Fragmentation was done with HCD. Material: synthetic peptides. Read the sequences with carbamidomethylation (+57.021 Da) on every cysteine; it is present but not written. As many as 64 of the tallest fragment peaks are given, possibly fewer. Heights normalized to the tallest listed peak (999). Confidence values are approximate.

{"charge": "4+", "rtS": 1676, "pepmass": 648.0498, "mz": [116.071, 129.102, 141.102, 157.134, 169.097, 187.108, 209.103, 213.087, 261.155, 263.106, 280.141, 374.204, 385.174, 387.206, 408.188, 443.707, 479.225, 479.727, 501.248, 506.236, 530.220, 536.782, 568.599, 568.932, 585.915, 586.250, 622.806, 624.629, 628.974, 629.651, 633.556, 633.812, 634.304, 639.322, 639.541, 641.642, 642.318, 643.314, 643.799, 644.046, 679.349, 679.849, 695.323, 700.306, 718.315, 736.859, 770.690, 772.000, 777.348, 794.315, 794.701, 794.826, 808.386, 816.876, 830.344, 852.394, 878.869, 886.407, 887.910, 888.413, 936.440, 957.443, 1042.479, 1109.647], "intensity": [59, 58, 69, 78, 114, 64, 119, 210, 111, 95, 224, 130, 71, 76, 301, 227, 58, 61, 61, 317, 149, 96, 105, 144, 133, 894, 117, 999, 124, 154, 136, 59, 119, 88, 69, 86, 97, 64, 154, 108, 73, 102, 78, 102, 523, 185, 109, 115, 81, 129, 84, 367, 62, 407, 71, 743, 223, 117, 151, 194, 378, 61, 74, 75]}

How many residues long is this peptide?
23 residues.

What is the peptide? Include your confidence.
AHAPEPDPAACDLGDERPKWDNK
Estimated probability: 0.99
Not ruled out: none

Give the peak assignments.
261.16 -> y2, 536.78 -> y8(2+), 622.81 -> y10(2+), 679.35 -> y11(2+), 736.86 -> y12(2+), 816.88 -> y13(2+), 852.39 -> y14(2+), 568.60 -> y14(3+), 887.91 -> y15(2+), 936.44 -> y16(2+), 624.63 -> y16(3+), 1042.48 -> y18(2+), 695.32 -> y18(3+), 770.69 -> y20(3+), 209.10 -> b2, 280.14 -> b3, 506.24 -> b5, 718.32 -> b7, 408.19 -> b8(2+), 886.41 -> b9, 443.71 -> b9(2+), 957.44 -> b10, 479.23 -> b10(2+), 129.10 -> y1-H2O, 700.31 -> b7-H2O, 643.80 -> precursor-NH3(4+), 141.10 -> internal AP-CO, 169.10 -> internal AP, 213.09 -> internal PD, 479.73 -> b10(2+) isotope, 568.93 -> y14(3+) isotope, 644.05 -> precursor-NH3(4+) isotope, 679.85 -> y11(2+) isotope, 888.41 -> y15(2+) isotope

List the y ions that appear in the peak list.
y2, y8, y10, y11, y12, y13, y14, y15, y16, y18 and y20.

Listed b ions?
b2, b3, b5, b7, b8, b9 and b10.

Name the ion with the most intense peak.
That's y16(3+) at m/z 624.629, in other words the last 16 residues (PAACDLGDERPKWDNK), charge 3+.

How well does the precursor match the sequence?
Calculation gives m/z 648.0501, hence an error of -0.5 ppm.